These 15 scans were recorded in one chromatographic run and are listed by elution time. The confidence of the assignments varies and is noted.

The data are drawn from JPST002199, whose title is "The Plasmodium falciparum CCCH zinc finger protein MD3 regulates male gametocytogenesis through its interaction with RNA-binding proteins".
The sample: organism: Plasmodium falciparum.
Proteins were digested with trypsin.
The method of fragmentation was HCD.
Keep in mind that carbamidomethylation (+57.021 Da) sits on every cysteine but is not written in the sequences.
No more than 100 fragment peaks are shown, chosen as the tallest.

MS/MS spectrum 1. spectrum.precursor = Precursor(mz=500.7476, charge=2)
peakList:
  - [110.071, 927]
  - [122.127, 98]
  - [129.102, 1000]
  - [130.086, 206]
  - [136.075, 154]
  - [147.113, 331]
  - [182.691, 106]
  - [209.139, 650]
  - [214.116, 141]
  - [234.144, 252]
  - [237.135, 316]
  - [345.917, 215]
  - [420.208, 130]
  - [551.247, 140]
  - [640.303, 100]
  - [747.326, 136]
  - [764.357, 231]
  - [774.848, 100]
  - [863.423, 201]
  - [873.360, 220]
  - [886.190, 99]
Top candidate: HVNVMGESK
Chance of being right: 99%
Mods: none; Chemical formula: C41H69N13O14S
Fragment matches: 110.071 Imm-H, 129.102 y1-H2O, 130.086 y1-NH3, 147.113 y1, 209.139 a2, 214.116 internal-VN, 234.144 y2, 237.135 b2, 420.208 y4, 551.247 y5, 747.326 y7-NH3, 764.357 y7, 863.423 y8

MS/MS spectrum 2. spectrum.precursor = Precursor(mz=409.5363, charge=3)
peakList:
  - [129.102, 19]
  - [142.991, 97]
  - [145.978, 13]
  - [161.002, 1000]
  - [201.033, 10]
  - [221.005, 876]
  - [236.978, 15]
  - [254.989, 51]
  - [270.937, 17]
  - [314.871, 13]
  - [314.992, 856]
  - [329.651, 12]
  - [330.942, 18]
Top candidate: NQNVIHENMK
Chance of being right: 60%
Alternatives: none of these (prob. 40%)
Fragment matches: 129.102 y1-H2O, 329.651 y5^2+

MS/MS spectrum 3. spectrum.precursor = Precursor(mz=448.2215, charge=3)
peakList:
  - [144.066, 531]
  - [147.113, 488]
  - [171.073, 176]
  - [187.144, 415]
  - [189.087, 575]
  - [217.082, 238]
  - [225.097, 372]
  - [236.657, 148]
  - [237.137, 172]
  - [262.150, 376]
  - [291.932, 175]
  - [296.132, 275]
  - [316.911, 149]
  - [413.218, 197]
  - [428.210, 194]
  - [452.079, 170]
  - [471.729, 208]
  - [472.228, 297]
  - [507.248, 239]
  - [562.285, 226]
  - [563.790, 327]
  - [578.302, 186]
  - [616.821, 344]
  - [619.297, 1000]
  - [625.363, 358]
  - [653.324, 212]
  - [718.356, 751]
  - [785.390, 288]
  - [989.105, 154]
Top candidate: DTLASHVGHYSR
Chance of being right: 99%
Mods: none; Chemical formula: C57H87N19O19
Fragment matches: 189.087 a2, 217.082 b2, 225.097 internal-SH, 262.150 y2, 296.132 internal-ASH, 428.210 y7^2+, 471.729 y8^2+, 507.248 y9^2+, 563.790 y10^2+, 619.297 y5, 718.356 y6

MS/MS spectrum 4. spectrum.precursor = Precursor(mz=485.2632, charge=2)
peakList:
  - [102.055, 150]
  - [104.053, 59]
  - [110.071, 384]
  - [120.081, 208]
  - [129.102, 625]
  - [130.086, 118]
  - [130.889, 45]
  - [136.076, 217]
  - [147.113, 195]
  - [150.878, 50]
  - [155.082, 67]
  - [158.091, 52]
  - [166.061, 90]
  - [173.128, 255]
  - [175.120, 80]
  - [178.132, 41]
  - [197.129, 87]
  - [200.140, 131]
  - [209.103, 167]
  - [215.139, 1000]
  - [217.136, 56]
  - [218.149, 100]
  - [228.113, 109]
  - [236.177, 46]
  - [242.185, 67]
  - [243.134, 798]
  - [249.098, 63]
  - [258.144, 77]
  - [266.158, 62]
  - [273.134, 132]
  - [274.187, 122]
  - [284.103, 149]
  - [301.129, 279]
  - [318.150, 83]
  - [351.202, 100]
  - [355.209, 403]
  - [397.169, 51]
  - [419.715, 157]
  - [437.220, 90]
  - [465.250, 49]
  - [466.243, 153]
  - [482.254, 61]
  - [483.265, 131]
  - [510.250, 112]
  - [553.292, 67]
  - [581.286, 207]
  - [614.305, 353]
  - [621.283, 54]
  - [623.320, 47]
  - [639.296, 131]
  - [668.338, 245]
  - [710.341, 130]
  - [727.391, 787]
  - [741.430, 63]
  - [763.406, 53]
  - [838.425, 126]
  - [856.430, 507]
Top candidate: IELMQHAK
Chance of being right: 99%
Mods: none; Chemical formula: C42H72N12O12S
Fragment matches: 102.055 Imm-E, 104.053 Imm-M, 110.071 Imm-H, 129.102 y1-H2O, 130.086 y1-NH3, 147.113 y1, 200.140 y2-H2O, 209.103 internal-HA, 215.139 a2, 218.149 y2, 243.134 b2, 355.209 y3, 419.715 y7-H2O^2+, 466.243 y4-NH3, 483.265 y4, 510.250 internal-LMQH, 614.305 y5, 727.391 y6, 838.425 y7-H2O, 856.430 y7

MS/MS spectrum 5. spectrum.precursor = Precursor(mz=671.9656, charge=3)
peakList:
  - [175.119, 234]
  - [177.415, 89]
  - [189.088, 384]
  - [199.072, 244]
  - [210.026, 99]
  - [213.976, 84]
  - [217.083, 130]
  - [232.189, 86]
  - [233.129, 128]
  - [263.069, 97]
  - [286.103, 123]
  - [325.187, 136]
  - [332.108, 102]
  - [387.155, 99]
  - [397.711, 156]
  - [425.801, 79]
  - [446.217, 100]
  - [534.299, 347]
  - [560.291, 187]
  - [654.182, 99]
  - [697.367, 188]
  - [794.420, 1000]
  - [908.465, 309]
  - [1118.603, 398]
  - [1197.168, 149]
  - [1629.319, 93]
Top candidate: DTSTNDM[Oxidation]DPLNPYGSSKR
Chance of being right: 90%
Mods: oxidation on M7; Chemical formula: C81H128N24O34S
Fragment matches: 175.119 y1, 189.088 a2, 199.072 b2-H2O, 217.083 b2, 263.069 internal-DM[Oxidation], 286.103 b3-H2O, 325.187 internal-PLN, 387.155 b4-H2O, 397.711 y7^2+, 446.217 y8-NH3^2+, 534.299 y5, 697.367 y6, 794.420 y7, 908.465 y8, 1118.603 y10

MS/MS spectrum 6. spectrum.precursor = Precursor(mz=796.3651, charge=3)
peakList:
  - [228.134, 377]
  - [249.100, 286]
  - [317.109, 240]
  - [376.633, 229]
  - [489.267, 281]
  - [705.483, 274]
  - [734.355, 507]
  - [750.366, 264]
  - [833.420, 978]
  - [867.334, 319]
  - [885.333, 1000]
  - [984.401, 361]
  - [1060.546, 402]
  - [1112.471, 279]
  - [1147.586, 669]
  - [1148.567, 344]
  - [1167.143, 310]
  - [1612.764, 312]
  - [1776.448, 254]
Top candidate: EHTSNSDNVQQSGGIVNMNVEK
Chance of being right: 90%
Mods: none; Chemical formula: C95H155N31O39S
Fragment matches: 228.134 internal-VQ, 249.100 b2-H2O, 317.109 internal-NSD, 489.267 y4, 734.355 y6, 833.420 y7, 867.334 b8-H2O, 885.333 b8, 984.401 b9, 1060.546 y10, 1112.471 b10, 1147.586 y11

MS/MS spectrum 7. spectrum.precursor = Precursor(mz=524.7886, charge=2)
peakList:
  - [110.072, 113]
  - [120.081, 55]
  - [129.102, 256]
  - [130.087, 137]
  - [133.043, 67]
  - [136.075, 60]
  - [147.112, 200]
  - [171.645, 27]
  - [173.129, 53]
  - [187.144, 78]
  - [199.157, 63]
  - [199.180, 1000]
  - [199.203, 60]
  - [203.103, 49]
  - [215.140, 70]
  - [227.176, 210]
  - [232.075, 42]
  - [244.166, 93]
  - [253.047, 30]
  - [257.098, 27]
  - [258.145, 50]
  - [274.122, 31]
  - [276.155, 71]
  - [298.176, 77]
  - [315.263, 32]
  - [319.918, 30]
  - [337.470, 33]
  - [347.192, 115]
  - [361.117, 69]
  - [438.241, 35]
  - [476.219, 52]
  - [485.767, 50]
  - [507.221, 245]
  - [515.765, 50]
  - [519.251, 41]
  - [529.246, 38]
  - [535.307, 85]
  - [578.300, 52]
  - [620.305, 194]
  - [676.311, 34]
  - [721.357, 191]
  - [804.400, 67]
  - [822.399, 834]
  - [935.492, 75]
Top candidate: LITTLCAEK
Chance of being right: 99%
Mods: only the fixed ones; Chemical formula: C45H81N11O15S
Fragment matches: 129.102 y1-H2O, 130.087 y1-NH3, 133.043 Imm-C(cam), 147.112 y1, 187.144 internal-IT-CO, 199.180 a2, 203.103 internal-TT, 215.140 internal-IT, 227.176 b2, 232.075 internal-CA, 258.145 y2-H2O, 274.122 internal-LC, 276.155 y2, 347.192 y3, 361.117 internal-CAE, 476.219 internal-TTLC, 507.221 y4, 620.305 y5, 721.357 y6, 822.399 y7, 935.492 y8

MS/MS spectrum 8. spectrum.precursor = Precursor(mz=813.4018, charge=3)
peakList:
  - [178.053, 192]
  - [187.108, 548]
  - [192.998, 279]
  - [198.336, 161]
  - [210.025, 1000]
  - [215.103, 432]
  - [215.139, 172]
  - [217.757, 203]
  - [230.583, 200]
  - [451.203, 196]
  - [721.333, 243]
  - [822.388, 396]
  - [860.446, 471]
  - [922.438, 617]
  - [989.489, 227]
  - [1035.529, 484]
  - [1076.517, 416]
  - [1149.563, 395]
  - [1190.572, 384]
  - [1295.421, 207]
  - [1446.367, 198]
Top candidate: DVITNHAGNINVNSENGSNVEIK
Chance of being right: 90%
Mods: none; Chemical formula: C100H164N32O39
Fragment matches: 187.108 a2, 215.103 b2, 215.139 internal-IT, 860.446 y8, 922.438 b9, 989.489 y9, 1035.529 b10, 1076.517 y10, 1149.563 b11, 1190.572 y11

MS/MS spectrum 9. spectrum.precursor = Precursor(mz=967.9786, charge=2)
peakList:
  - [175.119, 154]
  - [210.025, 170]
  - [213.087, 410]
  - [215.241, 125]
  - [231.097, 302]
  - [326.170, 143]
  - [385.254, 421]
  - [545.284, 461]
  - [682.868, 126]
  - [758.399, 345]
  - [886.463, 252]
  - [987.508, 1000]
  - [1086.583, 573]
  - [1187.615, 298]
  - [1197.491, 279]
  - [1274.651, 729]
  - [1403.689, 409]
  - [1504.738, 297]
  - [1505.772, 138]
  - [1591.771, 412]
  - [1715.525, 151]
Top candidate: ETISTESTVTQNVCPLR
Chance of being right: 99%
Mods: only the fixed ones; Chemical formula: C79H135N23O31S
Fragment matches: 175.119 y1, 213.087 b2-H2O, 231.097 b2, 326.170 b3-H2O, 385.254 y3, 545.284 y4, 758.399 y6, 886.463 y7, 987.508 y8, 1086.583 y9, 1187.615 y10, 1274.651 y11, 1403.689 y12, 1504.738 y13, 1591.771 y14

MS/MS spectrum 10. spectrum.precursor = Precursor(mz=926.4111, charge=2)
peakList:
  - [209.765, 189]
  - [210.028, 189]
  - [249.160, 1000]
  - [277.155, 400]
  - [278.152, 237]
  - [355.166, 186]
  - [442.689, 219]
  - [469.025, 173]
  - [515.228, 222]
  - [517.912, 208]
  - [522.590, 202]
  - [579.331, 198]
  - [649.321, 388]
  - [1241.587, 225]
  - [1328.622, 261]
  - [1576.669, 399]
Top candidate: YLSCSYNSEVLEEMK
Chance of being right: 90%
Mods: only the fixed ones; Chemical formula: C79H122N18O29S2
Fragment matches: 249.160 a2, 277.155 b2, 278.152 y2, 649.321 y5, 1241.587 y10, 1328.622 y11

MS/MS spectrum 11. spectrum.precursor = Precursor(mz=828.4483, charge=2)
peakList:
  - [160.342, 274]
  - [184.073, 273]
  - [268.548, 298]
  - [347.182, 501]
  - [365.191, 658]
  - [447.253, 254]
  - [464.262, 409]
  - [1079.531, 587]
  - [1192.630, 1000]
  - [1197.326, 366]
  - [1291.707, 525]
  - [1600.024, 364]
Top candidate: NIHVIANQLDSYLR
Chance of being right: 50%
Alternatives: NLHVIANQLDSYLR (prob. 10%); none of these (prob. 40%)
Leucine and isoleucine cannot be told apart here.
Fragment matches for the first candidate: 347.182 b3-H2O, 365.191 b3, 464.262 b4, 1079.531 y9, 1192.630 y10, 1291.707 y11

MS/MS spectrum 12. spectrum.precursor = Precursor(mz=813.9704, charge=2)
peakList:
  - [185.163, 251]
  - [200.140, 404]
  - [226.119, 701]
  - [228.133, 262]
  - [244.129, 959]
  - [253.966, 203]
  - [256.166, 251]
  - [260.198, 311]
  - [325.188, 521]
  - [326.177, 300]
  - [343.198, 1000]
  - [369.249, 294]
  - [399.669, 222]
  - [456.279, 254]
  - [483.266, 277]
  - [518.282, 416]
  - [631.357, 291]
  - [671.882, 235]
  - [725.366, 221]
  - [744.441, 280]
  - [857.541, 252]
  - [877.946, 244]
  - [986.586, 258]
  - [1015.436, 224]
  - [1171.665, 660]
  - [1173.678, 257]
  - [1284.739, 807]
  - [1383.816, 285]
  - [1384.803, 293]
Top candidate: DKVIGQEIIIEEIK
Chance of being right: 99%
Mods: none; Chemical formula: C73H127N17O24
Fragment matches: 226.119 b2-H2O, 244.129 b2, 260.198 y2, 325.188 b3-H2O, 326.177 b3-NH3, 343.198 b3, 456.279 b4, 518.282 y4, 631.357 y5, 744.441 y6, 857.541 y7, 986.586 y8, 1171.665 y10, 1284.739 y11, 1383.816 y12

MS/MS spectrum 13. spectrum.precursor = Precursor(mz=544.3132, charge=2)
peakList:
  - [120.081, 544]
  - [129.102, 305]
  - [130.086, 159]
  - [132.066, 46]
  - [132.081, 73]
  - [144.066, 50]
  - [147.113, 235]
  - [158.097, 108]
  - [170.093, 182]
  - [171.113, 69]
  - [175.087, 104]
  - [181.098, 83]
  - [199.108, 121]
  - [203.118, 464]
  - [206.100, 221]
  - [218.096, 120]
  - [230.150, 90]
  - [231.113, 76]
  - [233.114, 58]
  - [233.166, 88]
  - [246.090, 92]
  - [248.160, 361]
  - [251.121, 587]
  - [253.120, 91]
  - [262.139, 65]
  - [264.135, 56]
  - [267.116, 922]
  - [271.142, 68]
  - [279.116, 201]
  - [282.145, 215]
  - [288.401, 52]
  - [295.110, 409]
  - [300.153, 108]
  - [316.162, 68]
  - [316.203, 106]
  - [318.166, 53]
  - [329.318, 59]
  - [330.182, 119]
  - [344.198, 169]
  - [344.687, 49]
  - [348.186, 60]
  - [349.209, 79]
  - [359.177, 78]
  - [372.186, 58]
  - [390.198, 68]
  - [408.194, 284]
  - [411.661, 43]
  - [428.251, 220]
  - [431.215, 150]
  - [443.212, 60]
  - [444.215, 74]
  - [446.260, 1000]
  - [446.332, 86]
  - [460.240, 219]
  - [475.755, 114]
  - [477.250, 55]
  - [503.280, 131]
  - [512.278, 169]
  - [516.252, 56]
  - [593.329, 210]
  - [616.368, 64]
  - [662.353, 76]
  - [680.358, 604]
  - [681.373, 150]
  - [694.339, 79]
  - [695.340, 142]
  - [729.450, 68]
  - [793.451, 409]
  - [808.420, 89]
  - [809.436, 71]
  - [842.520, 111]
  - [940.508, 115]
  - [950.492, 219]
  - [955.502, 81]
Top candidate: NMLLILQDK
Chance of being right: 90%
Mods: none; Chemical formula: C48H86N12O14S
Fragment matches: 129.102 y1-H2O, 130.086 y1-NH3, 147.113 y1, 218.096 a2, 246.090 b2, 262.139 y2, 359.177 b3, 372.186 y3-H2O, 390.198 y3, 503.280 y4, 616.368 y5, 729.450 y6

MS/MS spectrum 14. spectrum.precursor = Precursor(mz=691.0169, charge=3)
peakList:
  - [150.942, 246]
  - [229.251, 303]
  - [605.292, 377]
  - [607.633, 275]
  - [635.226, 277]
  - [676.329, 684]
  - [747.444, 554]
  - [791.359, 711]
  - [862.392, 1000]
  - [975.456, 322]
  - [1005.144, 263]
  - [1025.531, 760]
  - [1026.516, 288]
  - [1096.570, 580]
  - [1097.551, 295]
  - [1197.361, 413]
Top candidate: KLASFSLYDALADASEQNK
Chance of being right: 90%
Mods: none; Chemical formula: C91H143N23O32
Fragment matches: 605.292 y5, 676.329 y6, 747.444 b7, 791.359 y7, 862.392 y8, 1025.531 b9, 1096.570 b10

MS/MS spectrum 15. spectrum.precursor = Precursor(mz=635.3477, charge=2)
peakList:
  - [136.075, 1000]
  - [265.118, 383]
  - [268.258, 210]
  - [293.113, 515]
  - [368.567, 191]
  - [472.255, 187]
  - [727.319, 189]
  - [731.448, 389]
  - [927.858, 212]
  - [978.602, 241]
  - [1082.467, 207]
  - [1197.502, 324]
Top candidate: YEFVPNFILK
Chance of being right: 60%
Alternatives: none of these (prob. 40%)
Fragment matches: 136.075 Imm-Y, 265.118 a2, 293.113 b2, 472.255 internal-PNFI, 731.448 y6